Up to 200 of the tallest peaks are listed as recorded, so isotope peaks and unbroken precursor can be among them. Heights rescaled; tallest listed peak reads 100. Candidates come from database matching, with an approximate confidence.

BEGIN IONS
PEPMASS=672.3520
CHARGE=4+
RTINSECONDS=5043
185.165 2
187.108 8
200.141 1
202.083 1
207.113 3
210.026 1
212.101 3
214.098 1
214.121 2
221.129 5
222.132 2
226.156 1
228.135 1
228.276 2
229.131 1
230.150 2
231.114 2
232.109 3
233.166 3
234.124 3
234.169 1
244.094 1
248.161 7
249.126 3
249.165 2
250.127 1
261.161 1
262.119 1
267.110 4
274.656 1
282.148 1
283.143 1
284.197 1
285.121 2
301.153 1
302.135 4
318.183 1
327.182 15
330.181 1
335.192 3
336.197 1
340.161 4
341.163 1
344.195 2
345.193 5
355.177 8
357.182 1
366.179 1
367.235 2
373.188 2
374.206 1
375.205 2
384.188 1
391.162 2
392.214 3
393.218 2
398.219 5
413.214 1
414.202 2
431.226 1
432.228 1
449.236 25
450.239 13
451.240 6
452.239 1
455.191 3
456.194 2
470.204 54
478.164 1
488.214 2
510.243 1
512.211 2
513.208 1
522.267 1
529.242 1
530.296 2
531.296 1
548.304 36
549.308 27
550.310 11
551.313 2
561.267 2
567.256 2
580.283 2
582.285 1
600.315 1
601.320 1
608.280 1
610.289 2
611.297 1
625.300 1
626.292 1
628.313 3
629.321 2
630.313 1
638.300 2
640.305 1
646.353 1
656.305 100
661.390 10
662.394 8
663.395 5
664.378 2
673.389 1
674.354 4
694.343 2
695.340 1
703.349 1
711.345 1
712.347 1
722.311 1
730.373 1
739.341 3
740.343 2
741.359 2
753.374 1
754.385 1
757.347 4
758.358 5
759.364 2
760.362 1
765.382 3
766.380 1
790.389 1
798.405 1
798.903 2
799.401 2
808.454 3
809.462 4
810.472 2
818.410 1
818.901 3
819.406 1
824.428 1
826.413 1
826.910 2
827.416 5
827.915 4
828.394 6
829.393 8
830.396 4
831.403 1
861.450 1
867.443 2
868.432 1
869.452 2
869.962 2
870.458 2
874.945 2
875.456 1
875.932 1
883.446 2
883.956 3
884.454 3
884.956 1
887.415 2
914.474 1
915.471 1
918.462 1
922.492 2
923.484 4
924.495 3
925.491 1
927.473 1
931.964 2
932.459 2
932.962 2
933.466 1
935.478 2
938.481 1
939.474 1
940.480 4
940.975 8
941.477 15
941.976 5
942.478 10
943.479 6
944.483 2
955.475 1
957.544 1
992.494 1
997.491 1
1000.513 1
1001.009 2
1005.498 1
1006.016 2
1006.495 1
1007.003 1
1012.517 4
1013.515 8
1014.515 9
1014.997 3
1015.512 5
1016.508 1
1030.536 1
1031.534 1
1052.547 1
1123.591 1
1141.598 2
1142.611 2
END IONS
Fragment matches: GGS internal = 202.08, VGG internal = 214.12, a2 = 221.13, y2-H2O = 230.15, b2-H2O = 231.11, y2 = 248.16, b2 = 249.13, y2 M+1 = 249.17, y6++ = 274.66, VGGS internal = 301.15, y3 = 335.19, PNQ internal = 340.16, PNQ internal M+1 = 341.16, b3-H2O = 344.20, y4-H2O = 374.21, LNF internal = 375.21, y4 = 392.21, y4 M+1 = 393.22, QDGL internal = 414.20, y5-H2O = 431.23, GLNF internal = 432.23, y5 = 449.24, y5 M+1 = 450.24, y5 M+2 = 451.24, y5 M+3 = 452.24, PNQD internal = 455.19, PNQDG internal = 512.21, y6-H2O = 530.30, y6 = 548.30, y6 M+1 = 549.31, y6 M+2 = 550.31, y6 M+3 = 551.31, a5 = 600.32, b5-H2O = 610.29, b5-H2O M+1 = 611.30, b5 = 628.31, b5 M+1 = 629.32, y7 = 661.39, y7 M+1 = 662.39, y7 M+2 = 663.40, b6-H2O = 739.34, b6-H2O M+1 = 740.34, b6 = 757.35, y15-NH3++ = 765.38, y8 = 808.45, b15++ = 826.41, b15++ M+1 = 826.91, b7 = 828.39, y9 = 922.49, b8 = 941.48, b8 M+1 = 942.48, b8 M+2 = 943.48, b8 M+3 = 944.48, b9 = 1012.52, b18++ = 1013.52, b10-NH3 = 1123.59
Possible sequences:
1) FTLEHEAIAKPNQDGLNFIVGGSTK: 0.99
Chemical formula: C120H188N32O38 | Error: +1.0 ppm | Intensity explained: 38% | Backbone bonds with an ion: 15 of 24 | Measured neutral mass: 2685.379 Da

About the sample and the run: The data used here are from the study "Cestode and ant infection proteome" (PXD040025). Sample: Temnothorax nylanderi. Digestion was done with trypsin. Precursors were fragmented using HCD; instrument: Q Exactive HF.